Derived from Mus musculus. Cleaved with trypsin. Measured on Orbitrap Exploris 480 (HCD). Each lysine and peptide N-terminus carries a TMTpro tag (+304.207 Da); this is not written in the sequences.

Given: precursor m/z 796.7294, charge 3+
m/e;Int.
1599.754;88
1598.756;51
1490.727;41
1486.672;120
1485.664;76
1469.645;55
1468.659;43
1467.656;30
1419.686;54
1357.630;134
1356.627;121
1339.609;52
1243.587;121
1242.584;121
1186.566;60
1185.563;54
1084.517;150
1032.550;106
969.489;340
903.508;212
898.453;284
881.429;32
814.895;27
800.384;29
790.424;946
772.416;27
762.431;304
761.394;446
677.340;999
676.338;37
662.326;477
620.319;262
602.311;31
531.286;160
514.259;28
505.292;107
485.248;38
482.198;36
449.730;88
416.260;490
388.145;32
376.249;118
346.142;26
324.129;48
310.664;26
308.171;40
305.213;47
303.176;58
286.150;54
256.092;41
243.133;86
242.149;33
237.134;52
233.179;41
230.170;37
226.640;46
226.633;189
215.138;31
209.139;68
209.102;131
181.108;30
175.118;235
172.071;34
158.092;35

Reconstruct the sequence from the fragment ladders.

The neutral mass of the precursor (m/z 796.7294, 3+) is 2387.166 Da.

y series | from C-terminus | start H2O + H+ (19.018):
y1 175.118: +156.100 = R
y2 303.176: +128.058 = Q
y3 416.260: +113.084 = L/I
y4 531.286: +115.026 = D
y5 662.326: +131.040 = M
y6 761.394: +99.068 = V
y7 898.453: +137.059 = H
y8 969.489: +71.036 = A
y9 1084.517: +115.028 = D
y10 1185.563: +101.046 = T
y11 1242.584: +57.021 = G
y12 1356.627: +114.043 = N
y13 1485.664: +129.037 = E
y14 1598.756: +113.092 = L/I
Interval from the last y ion to the full peptide (MH+): 789.42 = a gap of unknown composition

b-ion ladder, read starting at the N-terminus, from a single proton (1.007):
b1 376.249: +375.242 = A with the terminal +304.21
b2 505.292: +129.043 = E
b3 620.319: +115.027 = D
b4 677.340: +57.021 = G
b5 790.424: +113.084 = L/I
b6 903.508: +113.084 = L/I
b7 1032.550: +129.042 = E
b? 1419.686: +387.136 = a gap of unknown composition
b? 1490.727: +71.041 = A

The matching peptide is AEDGILENGTDAHVMDLQR; 2387.171 Da is its calculated mass. The steps do not tell L from I, so the letters chosen there are not shown by the ladders.

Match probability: 99%
What each peak is: y1 +R 175.12; y2 +Q 303.18; y3 +L 416.26; y4 +D 531.29; y5 +M 662.33; y6 +V 761.39; y7 +H 898.45; y7²⁺ 449.73; y8 +A 969.49; y8²⁺ 485.25; y9 +D 1084.52; y10 +T 1185.56; y11 +G 1242.58; y12 +N 1356.63; y13 +E 1485.66; y14 +L 1598.76; b1 +A 376.25; b2 +E 505.29; b3 +D 620.32; b4 +G 677.34; b5 +I 790.42; b6 +L 903.51; b7 +E 1032.55; b11 1419.69; b12 +A 1490.73; y1-NH3 158.09; y2-NH3 286.15; y4-NH3 514.26; y7-NH3 881.43; y12-NH3 1339.61; y13-H2O 1467.66; b3-H2O 602.31; b5-H2O 772.42; a5 762.43; NG internal 172.07; AH-CO internal 181.11; AH internal 209.10; HV-CO internal 209.14; LE-CO internal 215.14; HV internal 237.13; LQ internal 242.15; LE internal 243.13; AHV internal 308.17; DAH internal 324.13; VMD internal 346.14; NGTD internal 388.15; intact tag 305.21; y10 isotope 1186.57; y11 isotope 1243.59; y12 isotope 1357.63; y13-H2O isotope 1468.66; y13 isotope 1486.67; y14 isotope 1599.75